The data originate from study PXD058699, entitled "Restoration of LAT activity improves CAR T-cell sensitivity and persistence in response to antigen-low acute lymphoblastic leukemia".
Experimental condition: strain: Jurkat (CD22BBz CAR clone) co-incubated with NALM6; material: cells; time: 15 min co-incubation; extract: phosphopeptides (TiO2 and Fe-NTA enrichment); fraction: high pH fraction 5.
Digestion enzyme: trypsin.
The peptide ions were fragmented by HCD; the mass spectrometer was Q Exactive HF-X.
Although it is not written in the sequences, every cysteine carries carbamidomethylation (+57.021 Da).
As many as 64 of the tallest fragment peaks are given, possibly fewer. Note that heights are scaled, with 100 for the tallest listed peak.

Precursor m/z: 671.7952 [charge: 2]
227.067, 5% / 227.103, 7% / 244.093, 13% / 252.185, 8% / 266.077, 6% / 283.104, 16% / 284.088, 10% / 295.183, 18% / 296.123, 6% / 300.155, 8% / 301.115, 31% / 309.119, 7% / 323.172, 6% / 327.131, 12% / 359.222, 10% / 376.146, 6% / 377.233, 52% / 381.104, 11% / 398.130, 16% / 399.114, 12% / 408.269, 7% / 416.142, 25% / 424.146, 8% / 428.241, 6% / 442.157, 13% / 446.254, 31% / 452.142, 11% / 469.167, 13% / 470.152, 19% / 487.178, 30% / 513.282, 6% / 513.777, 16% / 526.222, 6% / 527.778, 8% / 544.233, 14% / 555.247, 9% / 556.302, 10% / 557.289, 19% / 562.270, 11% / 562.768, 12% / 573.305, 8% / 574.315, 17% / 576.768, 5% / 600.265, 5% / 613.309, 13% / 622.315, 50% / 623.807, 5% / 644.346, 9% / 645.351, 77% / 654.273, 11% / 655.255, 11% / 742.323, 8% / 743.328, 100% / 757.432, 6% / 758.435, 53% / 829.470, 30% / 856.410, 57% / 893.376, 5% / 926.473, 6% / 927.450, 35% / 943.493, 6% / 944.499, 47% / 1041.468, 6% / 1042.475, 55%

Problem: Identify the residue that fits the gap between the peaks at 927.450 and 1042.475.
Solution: A residue mass of 115.027, that of aspartate (D), matches the observed gap of 115.025.

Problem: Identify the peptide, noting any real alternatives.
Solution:
#1 DGQDAIAQS[+79.9663]PEK[+4.0251] 99%

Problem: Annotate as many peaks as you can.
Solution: 743.328 = y6 | 645.351 = y6-H3PO4 | 856.410 = y7 | 1042.475 = y9 | 758.435 = y7-H3PO4 | 377.233 = y3 | 944.499 = y9-H3PO4 | 927.450 = y8 | 446.254 = y4-H3PO4 | 301.115 = b3 | 829.470 = y8-H3PO4 | 487.178 = b5 | 416.142 = b4 | 470.152 = b5-NH3 | 574.315 = y5-H3PO4 | 283.104 = b3-H2O | 398.130 = b4-H2O | 544.233 = y4 | 244.093 = QD internal | 469.167 = b5-H2O | 399.114 = b4-NH3 | 654.273 = b7-NH3 | 284.088 = b3-NH3 | 359.222 = y3-H2O | 300.155 = DAI internal | 227.103 = PE internal | 526.222 = y4-H2O | 600.265 = b6 | 576.768 = y10-H2O^2

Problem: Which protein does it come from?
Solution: SAFB-like transcription modulator (SLTM, Q9NWH9), residues 281 to 292.